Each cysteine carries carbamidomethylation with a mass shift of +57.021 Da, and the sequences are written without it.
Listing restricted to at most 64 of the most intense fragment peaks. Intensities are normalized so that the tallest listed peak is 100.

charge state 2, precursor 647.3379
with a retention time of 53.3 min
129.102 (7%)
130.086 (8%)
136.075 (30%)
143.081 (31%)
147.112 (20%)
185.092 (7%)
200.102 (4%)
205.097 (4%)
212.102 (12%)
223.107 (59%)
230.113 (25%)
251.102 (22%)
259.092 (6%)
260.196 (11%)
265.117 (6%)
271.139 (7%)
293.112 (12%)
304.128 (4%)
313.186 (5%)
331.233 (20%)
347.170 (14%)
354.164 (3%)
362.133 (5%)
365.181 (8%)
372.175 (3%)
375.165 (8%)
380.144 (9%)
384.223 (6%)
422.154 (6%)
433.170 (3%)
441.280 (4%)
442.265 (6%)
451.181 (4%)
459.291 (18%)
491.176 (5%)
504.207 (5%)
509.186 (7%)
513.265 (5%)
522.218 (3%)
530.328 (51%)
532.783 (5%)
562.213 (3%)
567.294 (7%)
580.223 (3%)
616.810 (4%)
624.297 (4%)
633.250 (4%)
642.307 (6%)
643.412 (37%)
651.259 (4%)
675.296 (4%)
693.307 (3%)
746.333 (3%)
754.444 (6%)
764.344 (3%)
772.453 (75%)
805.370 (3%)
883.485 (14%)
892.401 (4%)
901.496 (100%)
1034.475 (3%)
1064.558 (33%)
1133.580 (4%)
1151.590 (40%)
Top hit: AASYEEIAQAIK, 0.99
Modifications: none
Elemental formula: C57H92N14O20
Calculated monoisotopic mass: 1292.6612 Da
Error: +0.0 ppm
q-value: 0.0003
Protein match: Glyceraldehyde-3-phosphate dehydrogenase (TDH3, Q5ADM7)
Taxon: Candida albicans
Neutral mass: 1292.661 Da
Peak identities: y(1)-H2O (129.102); y(1)-NH3 (130.086); Imm-Y (136.075); b(2) (143.081); y(1) (147.112); int. AQ (200.102); b(3)-H2O (212.102); int. SY-CO (223.107); b(3) (230.113); int. SY (251.102); int. EE (259.092); y(2) (260.196); int. YE-CO (265.117); int. AQA (271.139); int. YE (293.112); int. IAQ (313.186); y(3) (331.233); int. EEI-H2O (354.164); int. SYE-H2O (362.133); int. EEI (372.175); b(4)-H2O (375.165); int. SYE (380.144); int. IAQA (384.223); int. YEE (422.154); y(4)-H2O (441.280); y(4)-NH3 (442.265); int. ASYE (451.181); y(4) (459.291); b(5)-H2O (504.207); int. SYEE (509.186); b(5) (522.218); y(5) (530.328); y(9)(2+) (532.783); y(10)-H2O(2+) (567.294); b(6)-H2O (633.250); y(6) (643.412); b(6) (651.259); b(7)-H2O (746.333); y(7)-H2O (754.444); b(7) (764.344); y(7) (772.453); y(8)-H2O (883.485); y(8) (901.496); b(10) (1034.475); y(9) (1064.558); y(10)-H2O (1133.580); y(10) (1151.590)

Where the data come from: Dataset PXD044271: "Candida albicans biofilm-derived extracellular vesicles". The sample was prepared from Candida albicans. Experimental condition: strain: SC5314; material: biofilm-derived extracellular vesicles; medium: RPMI 1640 with HEPES; time: 48 h biofilm growth. Digestion of the proteins employed trypsin. Source instrument: Q Exactive HF.